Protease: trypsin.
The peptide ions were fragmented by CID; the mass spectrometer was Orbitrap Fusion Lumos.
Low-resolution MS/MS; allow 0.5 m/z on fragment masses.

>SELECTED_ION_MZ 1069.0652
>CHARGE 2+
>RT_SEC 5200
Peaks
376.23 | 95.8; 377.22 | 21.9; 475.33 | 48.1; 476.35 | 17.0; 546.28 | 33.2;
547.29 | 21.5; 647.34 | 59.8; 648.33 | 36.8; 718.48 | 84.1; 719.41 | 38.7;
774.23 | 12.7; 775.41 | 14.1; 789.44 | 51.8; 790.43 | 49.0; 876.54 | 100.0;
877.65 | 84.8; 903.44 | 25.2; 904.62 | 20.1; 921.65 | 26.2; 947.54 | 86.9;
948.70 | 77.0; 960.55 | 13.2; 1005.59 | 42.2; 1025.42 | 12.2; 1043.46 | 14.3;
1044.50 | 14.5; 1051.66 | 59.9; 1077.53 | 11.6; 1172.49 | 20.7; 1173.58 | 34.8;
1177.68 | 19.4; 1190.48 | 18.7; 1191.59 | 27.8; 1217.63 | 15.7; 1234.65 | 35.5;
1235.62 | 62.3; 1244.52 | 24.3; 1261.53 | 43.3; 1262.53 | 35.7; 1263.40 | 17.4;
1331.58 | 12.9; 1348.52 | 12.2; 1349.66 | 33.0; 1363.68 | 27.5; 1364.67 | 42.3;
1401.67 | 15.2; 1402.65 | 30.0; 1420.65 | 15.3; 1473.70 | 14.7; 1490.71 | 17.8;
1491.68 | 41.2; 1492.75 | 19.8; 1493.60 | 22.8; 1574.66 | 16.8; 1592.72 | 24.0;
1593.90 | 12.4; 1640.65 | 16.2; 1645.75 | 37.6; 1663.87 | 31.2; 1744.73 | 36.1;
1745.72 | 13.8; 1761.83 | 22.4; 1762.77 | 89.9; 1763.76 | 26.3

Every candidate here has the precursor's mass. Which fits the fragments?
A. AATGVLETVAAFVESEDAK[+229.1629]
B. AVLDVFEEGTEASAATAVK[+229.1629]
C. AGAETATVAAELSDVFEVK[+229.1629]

Choose B, AVLDVFEEGTEASAATAVK[+229.1629]. Matched fragment ions of the b and y series: 4 for A, 20 for B and 7 for C.

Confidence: 99%
Fragment assignments:
m/z 376.23: y1
m/z 377.22: y1 isotope
m/z 475.33: y2
m/z 476.35: y2 isotope
m/z 546.28: y3
m/z 647.34: y4
m/z 718.48: y5
m/z 719.41: y5 isotope
m/z 774.23: b7
m/z 789.44: y6
m/z 876.54: y7
m/z 903.44: b8
m/z 947.54: y8
m/z 960.55: b9
m/z 1043.46: b10-H2O
m/z 1172.49: b11-H2O
m/z 1177.68: y10
m/z 1190.48: b11
m/z 1217.63: y11-NH3
m/z 1234.65: y11
m/z 1261.53: b12
m/z 1262.53: b12 isotope
m/z 1348.52: b13
m/z 1363.68: y12
m/z 1401.67: b14-H2O
m/z 1490.71: b15
m/z 1492.75: y13
m/z 1493.60: y13 isotope
m/z 1761.83: b18